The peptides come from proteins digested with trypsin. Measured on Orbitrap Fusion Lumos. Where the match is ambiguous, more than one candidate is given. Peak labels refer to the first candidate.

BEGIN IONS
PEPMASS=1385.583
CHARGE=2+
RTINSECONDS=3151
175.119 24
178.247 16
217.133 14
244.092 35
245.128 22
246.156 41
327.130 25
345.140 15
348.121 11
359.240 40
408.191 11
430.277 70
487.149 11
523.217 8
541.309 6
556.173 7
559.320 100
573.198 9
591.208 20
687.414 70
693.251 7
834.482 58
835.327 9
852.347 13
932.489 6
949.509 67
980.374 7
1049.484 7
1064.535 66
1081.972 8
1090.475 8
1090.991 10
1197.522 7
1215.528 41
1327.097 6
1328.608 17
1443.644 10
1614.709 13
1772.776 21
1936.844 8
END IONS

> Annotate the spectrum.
[(175.12, "y1"), (217.13, "int. PF-CO"), (244.09, "b2"), (245.13, "int. PF"), (246.16, "y2"), (327.13, "b3-H2O"), (345.14, "b3"), (348.12, "int. TMD"), (359.24, "y3"), (408.19, "int. PFY"), (430.28, "y4"), (523.22, "int. DPFY"), (541.31, "y5-H2O"), (559.32, "y5"), (573.20, "b5-H2O"), (591.21, "b5"), (687.41, "y6"), (834.48, "y7"), (835.33, "b7"), (932.49, "y8-NH3"), (949.51, "y8"), (980.37, "b8-H2O"), (1064.54, "y9"), (1081.97, "y19-NH3²⁺"), (1090.48, "y19²⁺"), (1197.52, "y10-H2O"), (1215.53, "y10"), (1328.61, "y11"), (1443.64, "y12"), (1614.71, "y14"), (1772.78, "y16")]

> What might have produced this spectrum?
NETMDPFYGTGNDIC(triox)DDFKEALAR (90%)

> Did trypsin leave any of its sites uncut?
1, C-terminal to K19.

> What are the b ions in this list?
b2, b3, b5 and b7.

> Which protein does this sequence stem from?
Hemin-binding protein (CUC04_01960, A0A2G9IES4), residues 414 to 437; the same sequence is also encoded elsewhere (other genes: 3).